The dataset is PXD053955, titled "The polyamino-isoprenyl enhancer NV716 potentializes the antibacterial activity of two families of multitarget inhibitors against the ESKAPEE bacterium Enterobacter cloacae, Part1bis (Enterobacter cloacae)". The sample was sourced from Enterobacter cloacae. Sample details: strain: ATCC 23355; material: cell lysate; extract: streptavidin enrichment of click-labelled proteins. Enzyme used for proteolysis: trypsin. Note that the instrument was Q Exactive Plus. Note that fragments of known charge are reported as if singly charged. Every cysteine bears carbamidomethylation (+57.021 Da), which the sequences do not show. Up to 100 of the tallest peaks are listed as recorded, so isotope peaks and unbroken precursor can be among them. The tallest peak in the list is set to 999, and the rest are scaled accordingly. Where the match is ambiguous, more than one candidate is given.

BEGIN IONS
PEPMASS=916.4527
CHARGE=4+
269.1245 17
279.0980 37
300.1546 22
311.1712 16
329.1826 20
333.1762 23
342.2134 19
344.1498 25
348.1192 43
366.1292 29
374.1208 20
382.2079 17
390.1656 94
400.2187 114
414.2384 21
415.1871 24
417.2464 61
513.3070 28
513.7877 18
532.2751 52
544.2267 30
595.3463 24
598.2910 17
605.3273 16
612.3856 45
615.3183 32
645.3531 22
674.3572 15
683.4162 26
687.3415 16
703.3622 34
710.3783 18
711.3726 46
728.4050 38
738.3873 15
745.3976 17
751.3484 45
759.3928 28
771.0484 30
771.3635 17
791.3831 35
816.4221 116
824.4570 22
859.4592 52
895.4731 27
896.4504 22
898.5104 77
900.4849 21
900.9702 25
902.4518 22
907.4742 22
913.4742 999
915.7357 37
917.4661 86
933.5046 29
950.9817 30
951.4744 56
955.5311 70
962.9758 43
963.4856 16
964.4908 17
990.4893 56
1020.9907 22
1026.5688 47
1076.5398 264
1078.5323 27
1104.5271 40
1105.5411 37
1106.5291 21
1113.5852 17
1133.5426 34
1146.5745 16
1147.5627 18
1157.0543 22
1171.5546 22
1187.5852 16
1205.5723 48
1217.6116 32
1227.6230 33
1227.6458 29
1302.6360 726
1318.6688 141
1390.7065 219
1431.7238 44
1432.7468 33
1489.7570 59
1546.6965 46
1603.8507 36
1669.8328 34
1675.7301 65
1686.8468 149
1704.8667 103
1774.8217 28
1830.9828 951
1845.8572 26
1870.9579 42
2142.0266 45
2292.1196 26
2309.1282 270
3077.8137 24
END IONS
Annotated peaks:
417.2464	y3 +LER
532.2751	y4 +D
645.3531	y5 +L
759.3928	y6 +N
816.4221	y7 +G
913.4742	y8 +P
1076.5398	y9 +Y
1205.5723	y10 +E
1302.6360	y11 +P
1546.6965	y13 +DE
1675.7301	y14 +E
1774.8217	y15 +V
1845.8572	y16 +A
342.2134	b4
513.3070	b5 +K(+43.01)
612.3856	b6 +V
683.4162	b7 +A
414.2384	b9^2 +SG
898.5104	b10 +A
955.5311	b11 +G
1026.5688	b12 +A
513.7877	b12^2
1113.5852	b13 +S
1227.6458	b14 +N
1390.7065	b15 +Y
1489.7570	b16 +V
745.3976	b16^2
1603.8507	b17 +N
1704.8667	b18 +T
400.2187	y3-NH3
895.4731	y8-H2O
896.4504	y8-NH3
1187.5852	y10-H2O
1078.5323	y19-H2O^2
595.3463	b6-NH3
605.3273	b14-H2O^2
687.3415	b15-NH3^2
1686.8468	b18-H2O
900.4849	b19-H2O^2
900.9702	b19-NH3^2
1870.9579	b20-H2O
269.1245	PGN internal
300.1546	AVE internal
311.1712	NTI-H2O internal
329.1826	NTI internal
344.1498	VED internal
374.1208	EDE internal
382.2079	PGNL internal
390.1656	PEY internal
415.1871	AVED internal
Call: KGGVK(+43.01)VASGAGASNYVNTIAVEDEPEYPGNLDLER
Probability: 65%
Not ruled out: K(+43.01)GGVKVASGAGASNYVNTIAVEDEPEYPGNLDLER - 15%; (+43.01)-KGGVKVASGAGASNYVNTIAVEDEPEYPGNLDLER - 10%
Neutral mass: 3661.782 Da